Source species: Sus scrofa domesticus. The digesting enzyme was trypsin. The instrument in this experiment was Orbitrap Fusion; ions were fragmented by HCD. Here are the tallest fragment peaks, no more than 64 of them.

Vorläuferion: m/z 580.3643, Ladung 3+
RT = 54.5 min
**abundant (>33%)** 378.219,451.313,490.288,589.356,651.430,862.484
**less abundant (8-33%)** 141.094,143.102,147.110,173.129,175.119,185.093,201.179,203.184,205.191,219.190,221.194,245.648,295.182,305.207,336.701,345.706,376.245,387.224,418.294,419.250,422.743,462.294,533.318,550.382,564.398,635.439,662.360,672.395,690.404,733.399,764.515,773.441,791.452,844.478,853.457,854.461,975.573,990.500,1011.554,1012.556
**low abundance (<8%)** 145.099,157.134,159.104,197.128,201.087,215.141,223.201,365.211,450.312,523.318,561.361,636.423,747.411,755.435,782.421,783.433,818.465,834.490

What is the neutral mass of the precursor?
It is 1738.071 Da, since (m/z − 1.00728) × 3 gives that value.

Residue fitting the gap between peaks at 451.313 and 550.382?
The residue matching the gap of 99.069 is valine (V), residue mass 99.068.

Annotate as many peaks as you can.
451.313 [y1], 862.484 [b6], 490.288 [b2], 651.430 [y3], 589.356 [b3], 550.382 [y2], 773.441 [b5-H2O], 387.224 [internal TTAI], 844.478 [b6-H2O], 975.573 [b7], 419.250 [b1], 791.452 [b5], 764.515 [y4], 672.395 [b4-H2O], 690.404 [b4], 462.294 [a2], 834.490 [a6], 561.361 [a3]

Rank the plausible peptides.
[iTRAQ8plex]-NAVTTAILTVK[iTRAQ8plex] (firm, 99%)

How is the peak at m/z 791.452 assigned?
m/z 791.452 is due to b5, that is, the first 5 residues (NAVTT), charge 1+.

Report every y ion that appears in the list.
y1, y2, y3 and y4.

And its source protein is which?
Titin (A0A480SN35), residues 6247 to 6257 (not unique: other genes encoding it, 18).